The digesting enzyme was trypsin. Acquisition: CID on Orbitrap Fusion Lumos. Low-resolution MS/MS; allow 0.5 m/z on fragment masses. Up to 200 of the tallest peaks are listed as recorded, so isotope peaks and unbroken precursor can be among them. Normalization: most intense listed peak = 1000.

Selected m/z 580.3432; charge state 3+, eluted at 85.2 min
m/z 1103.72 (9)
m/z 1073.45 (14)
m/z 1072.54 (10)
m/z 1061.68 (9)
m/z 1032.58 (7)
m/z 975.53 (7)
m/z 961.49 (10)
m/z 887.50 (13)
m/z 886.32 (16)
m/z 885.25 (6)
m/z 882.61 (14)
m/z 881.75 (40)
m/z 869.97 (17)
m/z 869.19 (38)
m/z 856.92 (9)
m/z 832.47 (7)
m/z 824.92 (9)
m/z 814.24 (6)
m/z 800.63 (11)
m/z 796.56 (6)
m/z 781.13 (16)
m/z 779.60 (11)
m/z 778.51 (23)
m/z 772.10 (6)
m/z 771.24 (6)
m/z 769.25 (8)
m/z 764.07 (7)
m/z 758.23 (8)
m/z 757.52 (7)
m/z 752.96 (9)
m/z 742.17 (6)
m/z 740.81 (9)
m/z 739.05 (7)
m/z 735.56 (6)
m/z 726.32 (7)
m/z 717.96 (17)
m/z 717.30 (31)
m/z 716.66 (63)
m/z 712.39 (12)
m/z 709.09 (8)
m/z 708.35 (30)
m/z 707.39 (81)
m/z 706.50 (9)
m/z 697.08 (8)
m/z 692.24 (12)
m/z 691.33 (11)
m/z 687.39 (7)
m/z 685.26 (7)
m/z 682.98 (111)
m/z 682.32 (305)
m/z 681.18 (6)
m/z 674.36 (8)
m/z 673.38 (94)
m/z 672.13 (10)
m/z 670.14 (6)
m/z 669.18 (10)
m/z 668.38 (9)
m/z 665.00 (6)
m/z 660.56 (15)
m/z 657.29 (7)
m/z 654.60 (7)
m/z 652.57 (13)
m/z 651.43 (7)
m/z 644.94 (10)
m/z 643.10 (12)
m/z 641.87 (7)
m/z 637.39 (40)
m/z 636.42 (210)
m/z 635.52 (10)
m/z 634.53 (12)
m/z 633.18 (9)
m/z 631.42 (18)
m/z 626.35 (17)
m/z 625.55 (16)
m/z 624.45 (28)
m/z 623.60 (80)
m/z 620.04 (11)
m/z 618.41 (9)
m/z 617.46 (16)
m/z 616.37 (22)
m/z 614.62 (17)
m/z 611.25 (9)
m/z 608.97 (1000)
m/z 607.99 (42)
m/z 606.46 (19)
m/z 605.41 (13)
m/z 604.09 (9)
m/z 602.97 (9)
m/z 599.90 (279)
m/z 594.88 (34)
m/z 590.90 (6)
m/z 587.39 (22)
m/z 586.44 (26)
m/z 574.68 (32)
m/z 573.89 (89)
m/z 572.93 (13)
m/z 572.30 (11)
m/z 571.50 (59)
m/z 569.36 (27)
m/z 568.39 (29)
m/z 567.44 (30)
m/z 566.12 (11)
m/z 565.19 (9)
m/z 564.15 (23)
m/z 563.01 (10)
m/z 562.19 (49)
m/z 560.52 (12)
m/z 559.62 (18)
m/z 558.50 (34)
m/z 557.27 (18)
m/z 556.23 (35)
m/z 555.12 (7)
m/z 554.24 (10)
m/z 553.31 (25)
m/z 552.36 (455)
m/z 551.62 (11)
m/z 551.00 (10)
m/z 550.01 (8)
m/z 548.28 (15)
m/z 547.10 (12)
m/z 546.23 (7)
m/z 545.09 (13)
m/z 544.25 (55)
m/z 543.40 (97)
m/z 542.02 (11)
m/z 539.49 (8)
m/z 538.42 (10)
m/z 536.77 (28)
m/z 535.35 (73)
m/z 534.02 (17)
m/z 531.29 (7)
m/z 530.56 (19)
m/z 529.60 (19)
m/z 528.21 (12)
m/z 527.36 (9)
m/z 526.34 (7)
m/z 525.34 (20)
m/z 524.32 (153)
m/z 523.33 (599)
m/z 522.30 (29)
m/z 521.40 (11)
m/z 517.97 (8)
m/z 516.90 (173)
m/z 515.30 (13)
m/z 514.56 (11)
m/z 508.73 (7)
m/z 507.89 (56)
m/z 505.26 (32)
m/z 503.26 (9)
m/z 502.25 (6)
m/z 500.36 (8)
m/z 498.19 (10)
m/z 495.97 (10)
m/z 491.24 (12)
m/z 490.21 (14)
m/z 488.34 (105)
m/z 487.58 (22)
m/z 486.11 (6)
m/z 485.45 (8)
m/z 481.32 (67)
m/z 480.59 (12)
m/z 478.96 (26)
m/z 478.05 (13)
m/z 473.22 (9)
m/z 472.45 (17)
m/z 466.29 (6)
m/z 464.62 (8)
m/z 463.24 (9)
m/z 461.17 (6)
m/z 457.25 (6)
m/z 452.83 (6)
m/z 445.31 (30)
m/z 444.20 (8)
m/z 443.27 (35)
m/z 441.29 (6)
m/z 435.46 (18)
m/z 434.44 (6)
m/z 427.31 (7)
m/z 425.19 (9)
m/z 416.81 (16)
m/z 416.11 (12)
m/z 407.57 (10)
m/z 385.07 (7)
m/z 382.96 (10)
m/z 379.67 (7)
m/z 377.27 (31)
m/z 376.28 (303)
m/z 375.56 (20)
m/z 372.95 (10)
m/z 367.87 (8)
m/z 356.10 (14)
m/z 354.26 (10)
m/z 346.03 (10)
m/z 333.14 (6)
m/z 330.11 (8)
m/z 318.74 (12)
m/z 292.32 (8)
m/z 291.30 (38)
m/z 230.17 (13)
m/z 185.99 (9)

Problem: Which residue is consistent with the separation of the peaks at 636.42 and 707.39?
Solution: The spacing comes out at 70.97. That corresponds to alanine (A), residue mass 71.04.

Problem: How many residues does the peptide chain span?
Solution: Length: 11 residues.

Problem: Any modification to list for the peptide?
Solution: Yes, list a TMT 6/10/11-plex tag on K2 and a TMT 6/10/11-plex tag on K11.

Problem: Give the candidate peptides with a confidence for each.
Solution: FK[TMT6plex]TPEEAALFK[TMT6plex]
Estimated confidence: 98%
Also possible: none in contention

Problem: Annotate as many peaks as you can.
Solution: 376.28 y1; 377.27 y1 13C; 481.32 b6++; 488.34 b2-NH3; 516.90 b7++; 523.33 y2; 524.32 y2 13C; 543.40 b8-H2O++; 552.36 b8++; 567.44 y8++; 599.90 b9-H2O++; 608.97 b9++; 636.42 y3; 637.39 y3 13C; 673.38 b10-H2O++; 682.32 b10++; 707.39 y4; 708.35 y4 13C; 778.51 y5; 779.60 y5 13C

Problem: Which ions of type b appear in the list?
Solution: b6, b7, b8, b9 and b10.

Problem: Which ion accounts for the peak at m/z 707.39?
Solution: Identity of m/z 707.39: y4 - the last 4 residues (ALFK), charge 1+.

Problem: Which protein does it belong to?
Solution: E3 SUMO-protein ligase RanBP2 (RANBP2, P49792), residues 1285 to 1295.

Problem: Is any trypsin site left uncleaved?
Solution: Yes: after K2 (1 in all).